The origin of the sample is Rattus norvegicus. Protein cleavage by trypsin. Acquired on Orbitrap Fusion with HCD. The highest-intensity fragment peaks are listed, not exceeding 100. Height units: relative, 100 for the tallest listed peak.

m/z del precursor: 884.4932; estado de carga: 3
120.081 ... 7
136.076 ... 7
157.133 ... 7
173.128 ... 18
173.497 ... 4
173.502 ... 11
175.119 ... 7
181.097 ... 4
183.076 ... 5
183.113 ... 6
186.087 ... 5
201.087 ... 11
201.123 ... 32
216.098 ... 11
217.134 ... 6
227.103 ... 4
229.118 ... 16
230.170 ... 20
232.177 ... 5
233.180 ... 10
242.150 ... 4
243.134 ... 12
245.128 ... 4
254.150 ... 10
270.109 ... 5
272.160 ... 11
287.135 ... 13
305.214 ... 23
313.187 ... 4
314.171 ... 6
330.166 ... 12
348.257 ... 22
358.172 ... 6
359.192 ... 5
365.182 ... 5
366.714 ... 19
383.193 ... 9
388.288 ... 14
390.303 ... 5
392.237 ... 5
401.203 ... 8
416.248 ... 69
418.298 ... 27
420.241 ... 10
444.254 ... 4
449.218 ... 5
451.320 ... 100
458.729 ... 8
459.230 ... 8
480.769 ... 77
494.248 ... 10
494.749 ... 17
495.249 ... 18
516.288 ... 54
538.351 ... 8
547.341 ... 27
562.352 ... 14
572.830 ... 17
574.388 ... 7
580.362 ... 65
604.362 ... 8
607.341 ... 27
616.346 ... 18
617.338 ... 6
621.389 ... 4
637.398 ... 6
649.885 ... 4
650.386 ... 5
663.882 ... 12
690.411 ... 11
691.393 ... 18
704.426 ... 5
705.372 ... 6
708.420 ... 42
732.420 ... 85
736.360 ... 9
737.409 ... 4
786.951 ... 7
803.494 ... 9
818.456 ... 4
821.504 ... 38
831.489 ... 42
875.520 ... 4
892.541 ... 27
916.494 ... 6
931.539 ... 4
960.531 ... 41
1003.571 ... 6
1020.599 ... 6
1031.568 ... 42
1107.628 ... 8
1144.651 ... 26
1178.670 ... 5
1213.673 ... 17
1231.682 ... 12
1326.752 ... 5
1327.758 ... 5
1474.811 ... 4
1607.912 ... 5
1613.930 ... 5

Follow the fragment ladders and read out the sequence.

For the precursor at m/z 884.4932 in charge state 3+, the neutral mass is 2650.458 Da.

y-ion series, C-terminus onward, starting at 19.018 (water plus a proton):
y1 451.320: +432.302 = K(+304.21)
y2 580.362: +129.042 = E
y3 708.420: +128.058 = Q
y4 821.504: +113.084 = L/I
y5 892.541: +71.037 = A
y6 1020.599: +128.058 = Q
y7 1107.628: +87.029 = S
y8 1178.670: +71.042 = A
The whole peptide (MH+) lies 1472.80 above the last y ion, matching unidentified residues

b series, N-terminal residue first, counted from a proton (1.007):
b1 418.298: +417.291 = L/I with the terminal +304.21
b2 547.341: +129.043 = E
b3 604.362: +57.021 = G
b4 732.420: +128.058 = Q
b5 831.489: +99.069 = V
b6 960.531: +129.042 = E
b7 1031.568: +71.037 = A
b8 1144.651: +113.083 = L/I
b9 1231.682: +87.031 = S

Joining the ladders at b 1231.682 and y 1178.670: 242.12 = a gap (could be E + L/I, or N + Q, in either order)

So far the sequence reads [+304.2071]-LEGQVEALS<gap 242.12>ASQALQEK[+304.2071], with masses in place of the unread parts. L = Leu or Ile.

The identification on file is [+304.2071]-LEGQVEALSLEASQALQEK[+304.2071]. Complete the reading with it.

242.12: LE, 242.127 by calculation
Calculated mass 2650.467 Da; observed 2650.458 Da.

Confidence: secure, 99%
What each peak is: y1 (451.320); y2 (580.362); y3 (708.420); y4 (821.504); y5 (892.541); y6 (1020.599); y7 (1107.628); y8 (1178.670); b1 (418.298); b2 (547.341); b3 (604.362); b4 (732.420); b5 (831.489); b6 (960.531); b7 (1031.568); b8 (1144.651); b9 (1231.682); y2-H2O (562.352); y3-H2O (690.411); y3-NH3 (691.393); y4-H2O (803.494); y5-NH3 (875.520); y6-NH3 (1003.571); b9-H2O (1213.673); b10-H2O (1326.752); a1 (390.303); a4 (704.426); int LS-CO (173.128); int EA-H2O (183.076); int LS-H2O (183.113); int GQ (186.087); int EA (201.087); int LS (201.123); int SQ (216.098); int VE (229.118); int LQ (242.150); int LE (243.134); int ALS-H2O (254.150); int ALS (272.160); int ASQ (287.135); int QAL (313.187); int EAL (314.171); int SLE (330.166); int ASQA (358.172); int EALS (401.203); whole tag (305.214); b10-H2O isotope (1327.758)